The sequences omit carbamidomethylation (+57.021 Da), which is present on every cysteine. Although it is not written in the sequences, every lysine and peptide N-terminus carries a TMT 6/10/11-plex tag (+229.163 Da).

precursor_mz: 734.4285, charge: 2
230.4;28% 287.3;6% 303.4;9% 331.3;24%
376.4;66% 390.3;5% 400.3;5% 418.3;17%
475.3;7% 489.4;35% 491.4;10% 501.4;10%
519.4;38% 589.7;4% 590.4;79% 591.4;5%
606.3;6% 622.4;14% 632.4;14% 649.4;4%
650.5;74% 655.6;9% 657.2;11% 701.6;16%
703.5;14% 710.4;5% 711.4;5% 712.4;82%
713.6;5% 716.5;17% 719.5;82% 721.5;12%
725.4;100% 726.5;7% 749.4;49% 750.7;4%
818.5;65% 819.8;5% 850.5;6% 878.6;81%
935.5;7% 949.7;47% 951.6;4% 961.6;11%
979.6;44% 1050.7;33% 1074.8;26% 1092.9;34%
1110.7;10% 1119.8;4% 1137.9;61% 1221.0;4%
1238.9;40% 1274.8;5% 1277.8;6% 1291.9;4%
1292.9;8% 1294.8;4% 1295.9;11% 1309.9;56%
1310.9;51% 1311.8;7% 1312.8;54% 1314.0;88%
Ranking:
1) TSTMVETLK | 99%
Modifications: only the fixed ones; Error: +0.3 ppm; Cleavages seen: 8 of 8; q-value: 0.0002; Protein match: Histone H2A (PAPYR_10303, A0ABQ8U8Z0); Taxon: Paratrimastix pyriformis; Order taken from the database: none
Annotation:
230.4;28%(unknown) 287.3;6%(unknown) 303.4;9%(a1) 331.3;24%(b1)
376.4;66%(y1) 390.3;5%(a2) 400.3;5%(b2-H2O) 418.3;17%(b2)
475.3;7%(y6++) 489.4;35%(y2) 491.4;10%(a3) 501.4;10%(b3-H2O)
519.4;38%(b3) 589.7;4%(unknown) 590.4;79%(y3) 591.4;5%(y3 13C)
606.3;6%(unknown) 622.4;14%(a4) 632.4;14%(b4-H2O) 649.4;4%(unknown)
650.5;74%(b4) 655.6;9%(unknown) 657.2;11%(unknown) 701.6;16%(y4-H2O)
703.5;14%(unknown) 710.4;5%(unknown) 711.4;5%(unknown) 712.4;82%(unknown)
713.6;5%(unknown) 716.5;17%(unknown) 719.5;82%(y4) 721.5;12%(a5)
725.4;100%(prec-H2O++) 726.5;7%(unknown) 749.4;49%(b5) 750.7;4%(unknown)
818.5;65%(y5) 819.8;5%(unknown) 850.5;6%(unknown) 878.6;81%(b6)
935.5;7%(unknown) 949.7;47%(y6) 951.6;4%(a7) 961.6;11%(b7-H2O)
979.6;44%(b7) 1050.7;33%(y7) 1074.8;26%(b8-H2O) 1092.9;34%(unknown)
1110.7;10%(unknown) 1119.8;4%(y8-H2O) 1137.9;61%(y8) 1221.0;4%(unknown)
1238.9;40%(unknown) 1274.8;5%(unknown) 1277.8;6%(unknown) 1291.9;4%(unknown)
1292.9;8%(unknown) 1294.8;4%(unknown) 1295.9;11%(unknown) 1309.9;56%(unknown)
1310.9;51%(unknown) 1311.8;7%(unknown) 1312.8;54%(unknown) 1314.0;88%(unknown)

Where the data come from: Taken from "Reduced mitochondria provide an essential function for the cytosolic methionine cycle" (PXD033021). The origin of the sample is Paratrimastix pyriformis. The protein sample was treated with trypsin for digestion. Setup: Orbitrap Fusion, CID. Fragment m/z values are accurate only to about 0.5.